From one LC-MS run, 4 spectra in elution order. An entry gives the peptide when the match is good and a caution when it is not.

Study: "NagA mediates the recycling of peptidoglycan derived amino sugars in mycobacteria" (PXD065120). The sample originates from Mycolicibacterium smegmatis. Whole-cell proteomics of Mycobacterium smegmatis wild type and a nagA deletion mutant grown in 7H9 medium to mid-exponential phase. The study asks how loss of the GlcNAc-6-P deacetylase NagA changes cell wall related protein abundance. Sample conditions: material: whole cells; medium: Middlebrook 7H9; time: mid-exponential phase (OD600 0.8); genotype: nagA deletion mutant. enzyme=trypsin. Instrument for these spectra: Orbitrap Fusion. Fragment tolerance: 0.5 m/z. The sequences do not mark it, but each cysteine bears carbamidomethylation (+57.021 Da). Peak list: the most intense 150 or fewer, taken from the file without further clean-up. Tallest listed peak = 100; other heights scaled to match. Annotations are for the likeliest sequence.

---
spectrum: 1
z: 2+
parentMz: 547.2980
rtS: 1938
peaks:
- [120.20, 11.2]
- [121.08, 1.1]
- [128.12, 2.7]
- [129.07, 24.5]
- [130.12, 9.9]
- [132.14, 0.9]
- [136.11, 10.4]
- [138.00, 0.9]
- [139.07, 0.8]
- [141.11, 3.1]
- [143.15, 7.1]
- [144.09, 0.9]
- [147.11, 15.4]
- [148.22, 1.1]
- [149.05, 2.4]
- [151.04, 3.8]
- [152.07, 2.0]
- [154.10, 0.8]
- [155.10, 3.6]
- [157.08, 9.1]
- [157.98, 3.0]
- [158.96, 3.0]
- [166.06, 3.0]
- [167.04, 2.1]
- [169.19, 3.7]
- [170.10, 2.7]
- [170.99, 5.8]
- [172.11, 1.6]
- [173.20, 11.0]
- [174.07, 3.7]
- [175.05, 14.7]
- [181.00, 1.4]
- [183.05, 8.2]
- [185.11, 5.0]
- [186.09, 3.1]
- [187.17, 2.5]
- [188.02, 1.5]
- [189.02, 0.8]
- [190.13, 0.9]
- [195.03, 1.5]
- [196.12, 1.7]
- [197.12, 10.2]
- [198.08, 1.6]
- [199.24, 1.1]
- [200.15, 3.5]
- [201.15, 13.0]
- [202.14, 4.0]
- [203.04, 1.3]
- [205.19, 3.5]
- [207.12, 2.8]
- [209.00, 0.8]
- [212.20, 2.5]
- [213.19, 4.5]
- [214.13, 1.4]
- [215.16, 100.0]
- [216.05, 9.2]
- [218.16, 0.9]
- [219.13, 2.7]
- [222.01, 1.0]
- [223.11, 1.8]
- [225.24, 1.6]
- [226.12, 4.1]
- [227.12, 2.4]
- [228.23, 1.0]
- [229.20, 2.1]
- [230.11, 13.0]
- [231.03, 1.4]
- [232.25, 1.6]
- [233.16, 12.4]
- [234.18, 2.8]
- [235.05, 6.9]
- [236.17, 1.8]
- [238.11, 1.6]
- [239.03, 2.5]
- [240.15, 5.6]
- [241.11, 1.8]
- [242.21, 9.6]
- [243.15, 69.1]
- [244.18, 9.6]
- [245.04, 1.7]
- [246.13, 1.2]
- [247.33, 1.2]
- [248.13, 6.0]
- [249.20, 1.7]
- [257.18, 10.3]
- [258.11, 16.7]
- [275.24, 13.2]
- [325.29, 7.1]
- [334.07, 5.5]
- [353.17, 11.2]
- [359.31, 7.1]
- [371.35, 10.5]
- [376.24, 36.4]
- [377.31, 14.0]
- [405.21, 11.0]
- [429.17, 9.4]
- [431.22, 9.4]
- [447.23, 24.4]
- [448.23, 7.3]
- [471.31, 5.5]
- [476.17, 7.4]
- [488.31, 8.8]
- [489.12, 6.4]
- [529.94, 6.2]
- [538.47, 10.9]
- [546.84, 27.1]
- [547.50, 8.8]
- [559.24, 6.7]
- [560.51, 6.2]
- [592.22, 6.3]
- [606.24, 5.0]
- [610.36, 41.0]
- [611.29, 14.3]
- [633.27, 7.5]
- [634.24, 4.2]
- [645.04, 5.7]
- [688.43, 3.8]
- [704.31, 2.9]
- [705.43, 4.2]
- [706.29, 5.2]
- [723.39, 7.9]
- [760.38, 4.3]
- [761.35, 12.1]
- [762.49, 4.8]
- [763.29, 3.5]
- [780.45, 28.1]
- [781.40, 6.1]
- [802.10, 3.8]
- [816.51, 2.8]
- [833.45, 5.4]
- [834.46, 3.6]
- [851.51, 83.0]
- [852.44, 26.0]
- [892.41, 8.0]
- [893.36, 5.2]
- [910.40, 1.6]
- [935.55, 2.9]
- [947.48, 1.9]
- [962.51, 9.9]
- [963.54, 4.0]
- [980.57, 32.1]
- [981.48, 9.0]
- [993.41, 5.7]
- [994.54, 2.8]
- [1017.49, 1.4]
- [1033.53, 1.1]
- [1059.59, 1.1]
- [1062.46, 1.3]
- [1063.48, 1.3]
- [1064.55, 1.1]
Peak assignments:
120.20 → F immonium
129.07 → y1-H2O
147.11 → y1
169.19 → b2-NH3
229.20 → y2-NH3
359.31 → y3
431.22 → b4-NH3
471.31 → y4-NH3
488.31 → y4
538.47 → precursor-H2O²⁺
606.24 → b6
761.35 → y7
762.49 → y7 iso1
Candidate: KGFDGTELVK
P(correct): 70%

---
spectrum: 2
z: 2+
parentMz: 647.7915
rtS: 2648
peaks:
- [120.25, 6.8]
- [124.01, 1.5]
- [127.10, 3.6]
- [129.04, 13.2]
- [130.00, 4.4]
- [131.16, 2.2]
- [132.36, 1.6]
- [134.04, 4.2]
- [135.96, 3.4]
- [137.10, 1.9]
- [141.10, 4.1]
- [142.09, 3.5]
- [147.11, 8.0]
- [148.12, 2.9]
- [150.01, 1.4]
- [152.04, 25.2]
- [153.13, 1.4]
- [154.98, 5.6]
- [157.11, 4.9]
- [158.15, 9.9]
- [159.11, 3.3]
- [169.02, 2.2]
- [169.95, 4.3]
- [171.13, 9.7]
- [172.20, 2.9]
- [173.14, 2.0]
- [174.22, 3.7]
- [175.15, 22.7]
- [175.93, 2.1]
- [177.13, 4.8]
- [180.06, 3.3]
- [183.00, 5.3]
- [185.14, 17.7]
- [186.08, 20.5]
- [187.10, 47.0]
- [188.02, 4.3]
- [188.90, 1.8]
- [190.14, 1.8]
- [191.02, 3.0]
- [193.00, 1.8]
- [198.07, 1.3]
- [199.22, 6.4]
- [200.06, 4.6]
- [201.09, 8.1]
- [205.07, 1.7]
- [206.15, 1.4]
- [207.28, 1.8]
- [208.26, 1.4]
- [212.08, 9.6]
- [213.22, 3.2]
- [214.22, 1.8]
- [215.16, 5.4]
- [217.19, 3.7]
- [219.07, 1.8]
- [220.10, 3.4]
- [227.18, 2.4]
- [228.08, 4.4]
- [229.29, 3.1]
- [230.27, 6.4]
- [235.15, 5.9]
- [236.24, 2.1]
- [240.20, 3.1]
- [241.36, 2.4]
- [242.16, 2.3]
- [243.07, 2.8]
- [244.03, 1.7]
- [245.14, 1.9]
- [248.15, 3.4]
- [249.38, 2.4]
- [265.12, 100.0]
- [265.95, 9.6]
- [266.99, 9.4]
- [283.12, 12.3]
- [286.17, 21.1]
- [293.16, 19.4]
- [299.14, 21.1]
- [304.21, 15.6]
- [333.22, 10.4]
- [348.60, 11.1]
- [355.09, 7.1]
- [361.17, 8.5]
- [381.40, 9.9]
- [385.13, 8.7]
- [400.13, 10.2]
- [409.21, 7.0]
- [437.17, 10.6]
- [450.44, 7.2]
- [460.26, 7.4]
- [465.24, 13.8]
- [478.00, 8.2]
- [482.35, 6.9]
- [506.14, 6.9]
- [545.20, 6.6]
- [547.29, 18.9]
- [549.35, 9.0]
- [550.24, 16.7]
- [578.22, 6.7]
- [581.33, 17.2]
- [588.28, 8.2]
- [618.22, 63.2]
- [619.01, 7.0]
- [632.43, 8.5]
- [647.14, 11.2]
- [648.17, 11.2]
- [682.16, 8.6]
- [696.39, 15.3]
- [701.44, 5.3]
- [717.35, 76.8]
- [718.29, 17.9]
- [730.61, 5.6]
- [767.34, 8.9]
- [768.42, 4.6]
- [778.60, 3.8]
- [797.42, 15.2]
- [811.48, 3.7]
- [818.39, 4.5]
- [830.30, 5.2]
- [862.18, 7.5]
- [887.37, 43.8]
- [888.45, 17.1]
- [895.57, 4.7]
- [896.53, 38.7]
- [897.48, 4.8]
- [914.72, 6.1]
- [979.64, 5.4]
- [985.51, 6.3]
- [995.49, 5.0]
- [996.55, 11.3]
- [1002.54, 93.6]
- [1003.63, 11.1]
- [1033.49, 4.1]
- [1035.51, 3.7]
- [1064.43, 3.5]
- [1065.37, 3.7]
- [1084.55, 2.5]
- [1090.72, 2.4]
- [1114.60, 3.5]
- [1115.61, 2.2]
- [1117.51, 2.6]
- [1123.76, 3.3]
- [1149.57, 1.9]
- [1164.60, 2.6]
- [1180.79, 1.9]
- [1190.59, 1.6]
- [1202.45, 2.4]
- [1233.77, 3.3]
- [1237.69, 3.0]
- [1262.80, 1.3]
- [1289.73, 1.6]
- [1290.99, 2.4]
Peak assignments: none made
Candidate: not identified

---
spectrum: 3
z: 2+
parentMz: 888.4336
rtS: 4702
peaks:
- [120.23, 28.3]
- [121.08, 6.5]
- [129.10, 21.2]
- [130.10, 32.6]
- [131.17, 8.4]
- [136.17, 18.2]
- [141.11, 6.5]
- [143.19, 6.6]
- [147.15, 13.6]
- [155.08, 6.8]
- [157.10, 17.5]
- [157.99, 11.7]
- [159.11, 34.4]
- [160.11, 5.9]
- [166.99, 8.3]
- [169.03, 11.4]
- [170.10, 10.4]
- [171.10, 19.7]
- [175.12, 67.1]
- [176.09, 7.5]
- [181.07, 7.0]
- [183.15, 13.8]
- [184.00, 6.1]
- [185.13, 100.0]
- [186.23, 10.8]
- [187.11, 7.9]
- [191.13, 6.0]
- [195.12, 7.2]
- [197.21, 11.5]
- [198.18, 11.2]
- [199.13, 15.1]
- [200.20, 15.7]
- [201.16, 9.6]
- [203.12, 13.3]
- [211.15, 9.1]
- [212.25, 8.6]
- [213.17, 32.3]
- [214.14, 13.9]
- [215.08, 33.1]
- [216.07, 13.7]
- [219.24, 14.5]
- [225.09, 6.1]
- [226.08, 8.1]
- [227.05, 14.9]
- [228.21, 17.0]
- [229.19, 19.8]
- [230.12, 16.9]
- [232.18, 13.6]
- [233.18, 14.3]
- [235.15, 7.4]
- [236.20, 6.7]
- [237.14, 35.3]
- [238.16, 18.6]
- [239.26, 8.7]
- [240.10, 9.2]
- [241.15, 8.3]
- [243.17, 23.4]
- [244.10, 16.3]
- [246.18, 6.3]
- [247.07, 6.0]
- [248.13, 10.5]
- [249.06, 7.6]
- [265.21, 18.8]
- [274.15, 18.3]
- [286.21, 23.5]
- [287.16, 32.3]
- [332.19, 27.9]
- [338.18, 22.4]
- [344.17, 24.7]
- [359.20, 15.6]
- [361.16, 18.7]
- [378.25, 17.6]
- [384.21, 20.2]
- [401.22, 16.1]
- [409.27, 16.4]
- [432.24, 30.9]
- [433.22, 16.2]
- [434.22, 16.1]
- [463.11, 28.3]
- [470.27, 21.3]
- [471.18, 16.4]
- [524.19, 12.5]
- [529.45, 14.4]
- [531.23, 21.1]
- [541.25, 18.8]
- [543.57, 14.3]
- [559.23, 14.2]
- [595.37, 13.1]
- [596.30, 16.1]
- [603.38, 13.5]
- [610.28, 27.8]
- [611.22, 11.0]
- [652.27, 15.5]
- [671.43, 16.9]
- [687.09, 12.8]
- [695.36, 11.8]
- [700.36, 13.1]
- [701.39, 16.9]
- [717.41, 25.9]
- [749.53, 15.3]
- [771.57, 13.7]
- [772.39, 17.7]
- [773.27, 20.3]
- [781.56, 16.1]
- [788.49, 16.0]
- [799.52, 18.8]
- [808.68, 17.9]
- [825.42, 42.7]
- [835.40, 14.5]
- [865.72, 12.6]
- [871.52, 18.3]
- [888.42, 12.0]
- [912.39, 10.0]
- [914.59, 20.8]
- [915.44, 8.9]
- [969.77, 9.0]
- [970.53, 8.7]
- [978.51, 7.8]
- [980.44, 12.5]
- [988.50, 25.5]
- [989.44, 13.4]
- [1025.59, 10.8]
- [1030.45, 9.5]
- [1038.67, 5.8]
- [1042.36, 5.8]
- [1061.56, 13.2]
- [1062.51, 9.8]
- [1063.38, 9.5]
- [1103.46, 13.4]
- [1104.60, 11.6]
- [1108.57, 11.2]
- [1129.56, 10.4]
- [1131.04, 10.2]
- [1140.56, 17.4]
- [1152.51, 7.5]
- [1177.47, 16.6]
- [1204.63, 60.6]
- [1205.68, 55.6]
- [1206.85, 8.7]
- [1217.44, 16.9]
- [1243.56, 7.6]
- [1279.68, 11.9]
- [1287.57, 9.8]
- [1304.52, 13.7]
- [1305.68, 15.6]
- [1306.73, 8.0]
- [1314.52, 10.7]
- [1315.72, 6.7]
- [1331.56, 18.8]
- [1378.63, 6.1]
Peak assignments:
129.10 → y1-H2O
130.10 → y1-NH3
136.17 → Y immonium
147.15 → y1
159.11 → W immonium
211.15 → b2-H2O
229.19 → b2
286.21 → b3
432.24 → y7²⁺
652.27 → y5
749.53 → y6
825.42 → b7-H2O
1304.52 → y11
Candidate: NNGWLEEALPDYNIK
P(correct): 40%

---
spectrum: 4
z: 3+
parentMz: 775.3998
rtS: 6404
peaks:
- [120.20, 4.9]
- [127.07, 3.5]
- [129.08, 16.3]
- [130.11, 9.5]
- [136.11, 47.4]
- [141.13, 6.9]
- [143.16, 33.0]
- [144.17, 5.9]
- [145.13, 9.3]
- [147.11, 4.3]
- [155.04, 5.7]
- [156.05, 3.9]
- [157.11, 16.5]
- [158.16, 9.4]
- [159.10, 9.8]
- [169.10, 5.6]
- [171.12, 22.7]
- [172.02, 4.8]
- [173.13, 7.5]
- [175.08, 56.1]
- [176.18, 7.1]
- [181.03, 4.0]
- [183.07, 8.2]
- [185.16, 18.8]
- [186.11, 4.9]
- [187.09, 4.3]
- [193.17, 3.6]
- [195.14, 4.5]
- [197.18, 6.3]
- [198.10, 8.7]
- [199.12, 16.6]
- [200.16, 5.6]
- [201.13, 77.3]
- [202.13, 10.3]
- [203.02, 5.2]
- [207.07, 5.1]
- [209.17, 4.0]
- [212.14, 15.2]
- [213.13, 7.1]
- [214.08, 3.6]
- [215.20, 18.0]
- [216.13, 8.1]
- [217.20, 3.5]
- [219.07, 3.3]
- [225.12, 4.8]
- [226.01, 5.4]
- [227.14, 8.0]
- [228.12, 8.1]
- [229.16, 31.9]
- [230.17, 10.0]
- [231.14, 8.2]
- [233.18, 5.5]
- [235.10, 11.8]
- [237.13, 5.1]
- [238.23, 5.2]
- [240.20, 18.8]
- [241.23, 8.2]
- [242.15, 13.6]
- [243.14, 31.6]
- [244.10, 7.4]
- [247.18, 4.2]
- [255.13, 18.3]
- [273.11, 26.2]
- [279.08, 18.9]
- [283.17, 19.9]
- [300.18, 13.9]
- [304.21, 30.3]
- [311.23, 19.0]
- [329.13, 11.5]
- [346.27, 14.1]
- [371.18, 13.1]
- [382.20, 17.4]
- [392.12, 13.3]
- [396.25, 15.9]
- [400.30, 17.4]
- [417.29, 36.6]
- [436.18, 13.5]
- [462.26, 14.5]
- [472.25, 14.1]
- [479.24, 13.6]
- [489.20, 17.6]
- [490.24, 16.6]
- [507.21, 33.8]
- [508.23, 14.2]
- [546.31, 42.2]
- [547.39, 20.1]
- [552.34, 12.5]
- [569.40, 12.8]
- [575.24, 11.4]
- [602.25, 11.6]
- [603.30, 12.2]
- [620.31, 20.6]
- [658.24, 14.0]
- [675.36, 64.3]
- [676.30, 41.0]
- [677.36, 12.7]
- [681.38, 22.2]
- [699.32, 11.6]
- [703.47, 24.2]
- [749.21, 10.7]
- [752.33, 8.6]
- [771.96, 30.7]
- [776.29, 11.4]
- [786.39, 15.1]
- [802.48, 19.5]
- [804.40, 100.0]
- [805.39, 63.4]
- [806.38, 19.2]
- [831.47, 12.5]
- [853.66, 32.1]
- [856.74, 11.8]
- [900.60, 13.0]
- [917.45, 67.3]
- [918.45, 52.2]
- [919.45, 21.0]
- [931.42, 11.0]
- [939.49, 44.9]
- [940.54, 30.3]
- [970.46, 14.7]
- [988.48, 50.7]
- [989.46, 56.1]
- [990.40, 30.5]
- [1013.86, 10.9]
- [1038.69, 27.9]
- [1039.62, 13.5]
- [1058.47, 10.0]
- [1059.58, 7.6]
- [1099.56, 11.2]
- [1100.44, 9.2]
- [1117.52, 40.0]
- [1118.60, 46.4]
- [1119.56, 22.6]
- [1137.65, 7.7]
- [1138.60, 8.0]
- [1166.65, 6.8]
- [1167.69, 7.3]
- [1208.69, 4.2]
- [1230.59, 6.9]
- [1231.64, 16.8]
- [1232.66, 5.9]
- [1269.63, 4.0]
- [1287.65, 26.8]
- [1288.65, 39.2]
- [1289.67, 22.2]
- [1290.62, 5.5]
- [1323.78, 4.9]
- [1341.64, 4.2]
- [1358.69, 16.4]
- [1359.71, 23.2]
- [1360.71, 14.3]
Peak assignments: none made
Candidate: no confident match